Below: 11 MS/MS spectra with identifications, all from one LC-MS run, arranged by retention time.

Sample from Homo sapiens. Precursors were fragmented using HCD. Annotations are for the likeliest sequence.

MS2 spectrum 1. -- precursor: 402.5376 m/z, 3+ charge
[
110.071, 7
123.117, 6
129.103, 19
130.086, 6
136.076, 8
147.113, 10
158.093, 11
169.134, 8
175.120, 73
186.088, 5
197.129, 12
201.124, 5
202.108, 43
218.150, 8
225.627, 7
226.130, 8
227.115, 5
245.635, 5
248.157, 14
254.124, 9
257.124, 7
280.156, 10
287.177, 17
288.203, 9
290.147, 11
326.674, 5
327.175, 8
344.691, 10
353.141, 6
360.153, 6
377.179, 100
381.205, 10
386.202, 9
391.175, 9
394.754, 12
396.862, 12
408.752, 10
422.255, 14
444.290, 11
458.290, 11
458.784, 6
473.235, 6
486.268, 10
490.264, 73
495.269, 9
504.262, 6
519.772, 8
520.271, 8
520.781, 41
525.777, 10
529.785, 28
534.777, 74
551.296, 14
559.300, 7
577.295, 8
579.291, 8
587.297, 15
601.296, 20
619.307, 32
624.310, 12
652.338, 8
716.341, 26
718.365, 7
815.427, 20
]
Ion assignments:
175.120,y1+ +R
290.147,y2+ +D
377.179,y3+ +S
490.264,y4+ +L
245.635,y4++
619.307,y5+ +E
815.427,y7+ +PV
486.268,y8++ +R
529.785,y9++ +S
391.175,b3+ +M[Oxidation]SR
587.297,b5+ +PV
716.341,b6+ +E
158.093,y1-NH3+
360.153,y3-NH3+
473.235,y4-NH3+
601.296,y5-H2O+
520.781,y9-H2O++
327.175,b3-CH4SO+
652.338,b6-CH4SO+
559.300,a5+
381.205,prec-CH4SO+++
396.862,prec-NH3+++
169.134,internal-PV-CO
197.129,internal-PV
201.124,internal-LS
Suggested sequence: M[Oxidation]SRPVELSDR (secure, 99%)

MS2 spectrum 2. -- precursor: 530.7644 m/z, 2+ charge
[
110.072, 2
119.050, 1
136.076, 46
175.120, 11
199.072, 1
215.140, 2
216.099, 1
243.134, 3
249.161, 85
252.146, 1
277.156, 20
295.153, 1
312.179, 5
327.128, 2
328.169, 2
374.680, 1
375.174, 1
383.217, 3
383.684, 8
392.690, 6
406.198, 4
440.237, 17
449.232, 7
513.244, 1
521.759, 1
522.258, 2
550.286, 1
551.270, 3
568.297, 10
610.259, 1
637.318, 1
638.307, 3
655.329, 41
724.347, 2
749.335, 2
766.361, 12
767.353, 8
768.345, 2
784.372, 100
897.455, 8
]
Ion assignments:
175.120,y1+ +R
312.179,y2+ +H
383.217,y3+ +A
440.237,y4+ +G
568.297,y5+ +Q
655.329,y6+ +S
328.169,y6++
784.372,y7+ +E
392.690,y7++
897.455,y8+ +I
449.232,y8++
277.156,b2+ +YI
406.198,b3+ +E
295.153,y2-NH3+
551.270,y5-NH3+
637.318,y6-H2O+
638.307,y6-NH3+
766.361,y7-H2O+
767.353,y7-NH3+
383.684,y7-H2O++
249.161,a2+
521.759,prec-H2O++
215.140,internal-IE-CO
216.099,internal-SQ
243.134,internal-IE
110.072,Imm-H
136.076,Imm-Y
Suggested sequence: YIESQGAHR (secure, 99%)

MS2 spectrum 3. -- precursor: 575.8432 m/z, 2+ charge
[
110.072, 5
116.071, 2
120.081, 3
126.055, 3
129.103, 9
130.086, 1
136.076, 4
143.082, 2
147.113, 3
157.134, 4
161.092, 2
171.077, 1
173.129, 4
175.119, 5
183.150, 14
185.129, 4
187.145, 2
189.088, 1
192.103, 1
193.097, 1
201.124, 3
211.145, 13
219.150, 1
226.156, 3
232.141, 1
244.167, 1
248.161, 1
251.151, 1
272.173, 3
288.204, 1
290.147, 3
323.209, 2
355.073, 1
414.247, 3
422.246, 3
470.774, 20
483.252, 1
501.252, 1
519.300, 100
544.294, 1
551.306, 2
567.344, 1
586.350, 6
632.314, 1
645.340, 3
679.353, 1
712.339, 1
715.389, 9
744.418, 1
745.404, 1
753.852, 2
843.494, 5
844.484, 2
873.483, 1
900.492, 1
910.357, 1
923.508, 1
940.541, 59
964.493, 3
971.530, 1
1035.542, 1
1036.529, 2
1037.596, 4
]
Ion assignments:
175.119,y1+ +R
272.173,y2+ +P
586.350,y4+ +WK
715.389,y5+ +E
843.494,y6+ +K
422.246,y6++
940.541,y7+ +P
470.774,y7++
1037.596,y8+ +P
519.300,y8++
211.145,b2+ +IP
923.508,y7-NH3+
183.150,a2+
226.156,internal-PK
323.209,internal-PPK
Suggested sequence: IPPKEWKPR (secure, 99%)

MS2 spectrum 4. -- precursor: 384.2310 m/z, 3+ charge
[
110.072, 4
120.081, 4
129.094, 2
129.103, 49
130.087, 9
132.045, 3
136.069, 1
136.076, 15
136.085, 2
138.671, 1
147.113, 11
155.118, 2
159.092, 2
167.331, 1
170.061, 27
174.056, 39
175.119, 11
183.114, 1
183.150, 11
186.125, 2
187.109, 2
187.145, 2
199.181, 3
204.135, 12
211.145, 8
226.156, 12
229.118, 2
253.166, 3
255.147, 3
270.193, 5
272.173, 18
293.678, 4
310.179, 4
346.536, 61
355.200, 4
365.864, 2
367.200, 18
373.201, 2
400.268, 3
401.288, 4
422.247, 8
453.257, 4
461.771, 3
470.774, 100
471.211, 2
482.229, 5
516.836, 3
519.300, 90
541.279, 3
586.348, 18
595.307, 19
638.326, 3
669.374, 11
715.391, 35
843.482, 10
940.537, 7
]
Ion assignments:
175.119,y1+ +R
272.173,y2+ +P
400.268,y3+ +K
586.348,y4+ +W
293.678,y4++
715.391,y5+ +E
843.482,y6+ +K
422.247,y6++
940.537,y7+ +P
470.774,y7++
519.300,y8++ +P
346.536,y8+++
211.145,b2+ +IP
255.147,y2-NH3+
461.771,y7-H2O++
183.150,a2+
226.156,internal-PK
355.200,internal-PKE
541.279,internal-PKEW
669.374,internal-PKEWK
159.092,Imm-W
Suggested sequence: IPPKEWKPR (secure, 99%)

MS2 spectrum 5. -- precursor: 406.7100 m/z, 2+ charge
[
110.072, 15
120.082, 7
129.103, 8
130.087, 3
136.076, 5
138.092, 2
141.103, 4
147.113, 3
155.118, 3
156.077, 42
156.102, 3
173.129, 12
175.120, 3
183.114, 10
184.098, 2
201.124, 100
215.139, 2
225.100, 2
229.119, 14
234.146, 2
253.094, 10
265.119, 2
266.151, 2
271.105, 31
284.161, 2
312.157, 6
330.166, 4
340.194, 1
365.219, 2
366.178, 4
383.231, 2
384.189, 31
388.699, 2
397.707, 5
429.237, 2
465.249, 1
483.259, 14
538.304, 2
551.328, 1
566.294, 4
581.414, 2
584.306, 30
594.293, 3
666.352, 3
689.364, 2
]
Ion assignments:
156.077,y1+ +H
271.105,y2+ +D
384.189,y3+ +L
483.259,y4+ +V
584.306,y5+ +T
229.119,b2+ +DL
330.166,b3+ +T
429.237,b4+ +V
253.094,y2-H2O+
366.178,y3-H2O+
465.249,y4-H2O+
566.294,y5-H2O+
340.194,y6-H2O++
312.157,b3-H2O+
201.124,a2+
397.707,prec-H2O++
215.139,internal-LT
110.072,Imm-H
Suggested sequence: DLTVLDH (probable, 90%)

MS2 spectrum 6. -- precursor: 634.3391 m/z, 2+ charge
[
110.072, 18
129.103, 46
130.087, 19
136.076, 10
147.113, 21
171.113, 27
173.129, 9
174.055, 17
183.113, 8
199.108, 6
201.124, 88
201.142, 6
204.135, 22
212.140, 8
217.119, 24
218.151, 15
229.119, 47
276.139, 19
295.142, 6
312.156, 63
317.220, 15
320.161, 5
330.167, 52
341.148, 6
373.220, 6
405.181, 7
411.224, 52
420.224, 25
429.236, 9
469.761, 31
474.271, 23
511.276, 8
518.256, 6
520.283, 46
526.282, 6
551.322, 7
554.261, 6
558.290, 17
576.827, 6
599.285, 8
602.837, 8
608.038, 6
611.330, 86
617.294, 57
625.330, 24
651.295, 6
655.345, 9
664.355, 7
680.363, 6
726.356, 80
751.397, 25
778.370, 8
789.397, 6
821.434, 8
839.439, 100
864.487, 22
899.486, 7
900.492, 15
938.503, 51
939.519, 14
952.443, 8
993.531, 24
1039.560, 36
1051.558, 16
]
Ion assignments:
217.119,y2+ +PT
373.220,y3+ +R
474.271,y4+ +T
611.330,y5+ +H
726.356,y6+ +D
839.439,y7+ +L
420.224,y7++
938.503,y8+ +V
469.761,y8++
1039.560,y9+ +T
520.283,y9++
576.827,y10++ +L
229.119,b2+ +DL
330.167,b3+ +T
429.236,b4+ +V
1051.558,b9+
526.282,b9++
199.108,y2-H2O+
821.434,y7-H2O+
511.276,y9-H2O++
312.156,b3-H2O+
411.224,b4-H2O+
201.124,a2+
625.330,prec-H2O++
110.072,Imm-H
Suggested sequence: DLTVLDHTRPT (secure, 99%)

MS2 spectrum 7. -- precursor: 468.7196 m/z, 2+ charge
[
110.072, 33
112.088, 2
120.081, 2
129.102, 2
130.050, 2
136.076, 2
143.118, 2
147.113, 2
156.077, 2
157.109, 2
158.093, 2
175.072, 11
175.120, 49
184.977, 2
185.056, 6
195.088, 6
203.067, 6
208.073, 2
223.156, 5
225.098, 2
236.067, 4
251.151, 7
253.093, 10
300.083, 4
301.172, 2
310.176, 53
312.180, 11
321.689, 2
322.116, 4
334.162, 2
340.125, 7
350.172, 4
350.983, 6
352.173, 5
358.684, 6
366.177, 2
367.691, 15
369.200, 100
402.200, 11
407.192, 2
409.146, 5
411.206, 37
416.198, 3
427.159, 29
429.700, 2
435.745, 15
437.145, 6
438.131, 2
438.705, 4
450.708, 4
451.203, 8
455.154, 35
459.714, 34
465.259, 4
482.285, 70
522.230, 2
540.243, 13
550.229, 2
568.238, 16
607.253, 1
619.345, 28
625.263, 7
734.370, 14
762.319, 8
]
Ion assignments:
175.120,y1+ +R
312.180,y2+ +H
369.200,y3+ +G
482.285,y4+ +L
619.345,y5+ +H
310.176,y5++
734.370,y6+ +D
367.691,y6++
411.206,y7++ +S
203.067,b2+ +DS
455.154,b4+ +DH
568.238,b5+ +L
625.263,b6+ +G
762.319,b7+ +H
157.109,y1-H2O+
158.093,y1-NH3+
352.173,y3-NH3+
465.259,y4-NH3+
358.684,y6-H2O++
402.200,y7-H2O++
185.056,b2-H2O+
300.083,b3-H2O+
437.145,b4-H2O+
550.229,b5-H2O+
607.253,b6-H2O+
175.072,a2+
427.159,a4+
540.243,a5+
459.714,prec-H2O++
195.088,internal-GH
223.156,internal-HL-CO
225.098,internal-DH-CO
251.151,internal-HL
253.093,internal-DH
322.116,internal-SDH-H2O
340.125,internal-SDH
366.177,internal-DHL
110.072,Imm-H
112.088,Imm-R-NH3
Suggested sequence: DSDHLGHR (secure, 99%)

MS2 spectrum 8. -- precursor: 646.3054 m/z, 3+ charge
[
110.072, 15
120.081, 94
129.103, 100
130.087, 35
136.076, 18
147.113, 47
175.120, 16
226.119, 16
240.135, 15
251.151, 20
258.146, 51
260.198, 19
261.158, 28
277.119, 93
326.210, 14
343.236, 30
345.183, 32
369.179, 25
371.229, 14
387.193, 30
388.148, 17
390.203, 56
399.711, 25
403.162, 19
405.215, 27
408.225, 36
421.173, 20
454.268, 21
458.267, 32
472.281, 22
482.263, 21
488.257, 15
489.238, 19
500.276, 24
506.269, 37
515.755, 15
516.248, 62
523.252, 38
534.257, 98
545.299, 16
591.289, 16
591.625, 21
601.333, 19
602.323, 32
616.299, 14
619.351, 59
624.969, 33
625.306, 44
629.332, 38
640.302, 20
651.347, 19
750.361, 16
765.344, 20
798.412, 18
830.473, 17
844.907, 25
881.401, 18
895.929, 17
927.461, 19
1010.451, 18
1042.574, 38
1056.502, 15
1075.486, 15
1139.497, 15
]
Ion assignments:
147.113,y1+ +K
261.158,y2+ +N
408.225,y3+ +F
523.252,y4+ +D
651.347,y5+ +K
798.412,y6+ +F
399.711,y6++
927.461,y7+ +E
1056.502,y8+ +E
844.907,y13++
750.361,b6+
881.401,b7+ +M
1010.451,b8+ +E
1139.497,b9+ +E
765.344,b12++ +FKD
129.103,y1-H2O+
130.087,y1-NH3+
534.257,b4-H2O+
1075.486,b9-CH4SO+
624.969,prec-CH4SO+++
640.302,prec-H2O+++
405.215,internal-EFK
120.081,Imm-F
625.306,prec-CH4SO+++ isotope
Suggested sequence: M[Oxidation]TFRPTMEEFKDFNK (secure, 98%)

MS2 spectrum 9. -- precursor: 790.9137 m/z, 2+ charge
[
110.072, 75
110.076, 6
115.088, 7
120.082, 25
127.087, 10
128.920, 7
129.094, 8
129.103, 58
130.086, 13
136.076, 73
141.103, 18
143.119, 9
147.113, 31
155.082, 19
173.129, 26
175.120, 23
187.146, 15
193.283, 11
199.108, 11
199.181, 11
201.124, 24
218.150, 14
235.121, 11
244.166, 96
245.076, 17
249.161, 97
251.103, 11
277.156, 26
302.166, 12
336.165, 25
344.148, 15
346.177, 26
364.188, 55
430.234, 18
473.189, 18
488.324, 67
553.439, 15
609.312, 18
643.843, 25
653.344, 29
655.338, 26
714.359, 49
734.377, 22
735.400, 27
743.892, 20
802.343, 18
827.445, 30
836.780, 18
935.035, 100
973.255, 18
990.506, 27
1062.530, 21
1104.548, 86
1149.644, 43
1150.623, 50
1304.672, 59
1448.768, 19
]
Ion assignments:
147.113,y1+ +K
244.166,y2+ +P
430.234,y4+ +GE
714.359,y6+ +HF
827.445,y7+ +L
990.506,y8+ +Y
1104.548,y9+ +N
1304.672,y11+ +SI
734.377,y12++ +Y
277.156,b2+ +LY
364.188,b3+ +S
129.103,y1-H2O+
130.086,y1-NH3+
346.177,b3-H2O+
249.161,a2+
173.129,internal-SI-CO
201.124,internal-SI
251.103,internal-YS
110.072,Imm-H
120.082,Imm-F
136.076,Imm-Y
Suggested sequence: LYSINYLHFGEPK (secure, 99%)

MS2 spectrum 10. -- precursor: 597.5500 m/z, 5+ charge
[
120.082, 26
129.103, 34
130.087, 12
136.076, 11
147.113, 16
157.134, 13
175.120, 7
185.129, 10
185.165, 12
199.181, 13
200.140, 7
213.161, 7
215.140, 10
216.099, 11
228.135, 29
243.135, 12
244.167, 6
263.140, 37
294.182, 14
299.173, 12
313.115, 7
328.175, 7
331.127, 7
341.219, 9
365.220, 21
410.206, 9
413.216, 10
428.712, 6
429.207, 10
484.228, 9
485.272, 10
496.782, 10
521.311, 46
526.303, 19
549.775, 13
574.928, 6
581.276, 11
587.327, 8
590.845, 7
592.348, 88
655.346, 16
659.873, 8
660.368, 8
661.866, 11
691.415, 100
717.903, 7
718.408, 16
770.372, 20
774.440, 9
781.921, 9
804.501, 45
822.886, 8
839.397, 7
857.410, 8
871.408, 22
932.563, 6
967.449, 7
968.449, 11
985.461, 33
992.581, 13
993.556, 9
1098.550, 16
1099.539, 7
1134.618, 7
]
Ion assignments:
147.113,y1+ +K
294.182,y2+ +F
365.220,y3+ +A
521.311,y5+ +GV
592.348,y6+ +A
691.415,y7+ +V
804.501,y8+ +L
932.563,y9+ +Q
1134.618,y11+ +DS
129.103,y1-H2O+
130.087,y1-NH3+
228.135,internal-VAG
299.173,internal-GGAL
313.115,internal-DSQ-H2O
331.127,internal-DSQ
341.219,internal-QLV
120.082,Imm-F
Suggested sequence: [Acetyl]-LQLKMIGIKKVQGGALEDSQLVAGVAFK (probable, 90%)

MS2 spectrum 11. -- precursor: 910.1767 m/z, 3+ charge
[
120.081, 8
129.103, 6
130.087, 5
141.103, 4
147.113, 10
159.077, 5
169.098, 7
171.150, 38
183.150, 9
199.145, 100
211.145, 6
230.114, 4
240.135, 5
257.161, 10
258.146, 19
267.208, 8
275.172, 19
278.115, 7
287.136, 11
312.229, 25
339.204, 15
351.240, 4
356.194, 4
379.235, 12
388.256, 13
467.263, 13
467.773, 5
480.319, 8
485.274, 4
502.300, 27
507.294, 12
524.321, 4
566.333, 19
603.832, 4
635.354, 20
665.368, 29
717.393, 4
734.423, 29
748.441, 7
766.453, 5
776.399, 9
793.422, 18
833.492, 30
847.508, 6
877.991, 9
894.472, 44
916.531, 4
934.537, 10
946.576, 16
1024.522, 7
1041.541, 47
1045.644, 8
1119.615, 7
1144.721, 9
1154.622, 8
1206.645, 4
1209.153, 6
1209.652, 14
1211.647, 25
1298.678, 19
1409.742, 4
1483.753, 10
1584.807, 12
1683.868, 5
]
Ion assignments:
147.113,y1+ +K
275.172,y2+ +Q
388.256,y3+ +I
502.300,y4+ +N
665.368,y5+ +Y
793.422,y6+ +Q
894.472,y7+ +T
1041.541,y8+ +F
1154.622,y9+ +L
1211.647,y10+ +G
1298.678,y11+ +S
1483.753,y13+ +GQ
1584.807,y14+ +T
1683.868,y15+ +V
1209.153,y22++
199.145,b2+ +VV
312.229,b3+ +I
480.319,b5+ +PA
946.576,b9+
1045.644,b10+ +V
1144.721,b11+ +V
129.103,y1-H2O+
130.087,y1-NH3+
257.161,y2-H2O+
258.146,y2-NH3+
485.274,y4-NH3+
776.399,y6-NH3+
1024.522,y8-NH3+
171.150,a2+
141.103,internal-PA-CO
159.077,internal-TG
169.098,internal-PA
183.150,internal-IP-CO
211.145,internal-IP
230.114,internal-TQ
278.115,internal-YN
287.136,internal-TGQ
339.204,internal-PIQ
356.194,internal-QQV
379.235,internal-IPAP
467.263,internal-PIQQ
507.294,internal-PAPIQ
566.333,internal-PIQQV
635.354,internal-PAPIQQ
120.081,Imm-F
1209.652,y22++ isotope
Suggested sequence: VVIPAPIQQVVTGQSGLFTQYNIQK (secure, 99%)